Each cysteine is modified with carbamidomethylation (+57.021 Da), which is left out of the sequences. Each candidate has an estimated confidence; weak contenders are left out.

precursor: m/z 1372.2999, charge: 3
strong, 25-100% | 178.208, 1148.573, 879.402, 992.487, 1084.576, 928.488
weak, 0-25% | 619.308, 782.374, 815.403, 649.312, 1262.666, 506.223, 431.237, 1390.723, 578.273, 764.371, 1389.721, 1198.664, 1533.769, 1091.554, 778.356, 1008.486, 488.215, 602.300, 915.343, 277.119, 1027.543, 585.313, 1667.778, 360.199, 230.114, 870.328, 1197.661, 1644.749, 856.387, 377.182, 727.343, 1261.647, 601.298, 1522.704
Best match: not identified
Observed mass: 4113.878 Da

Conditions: The sample was obtained from Borreliella burgdorferi. The sample: run type: fraction series; strain: B31-5A4; extract: total proteome, high pH reversed-phase fractionation; fraction: fraction 9.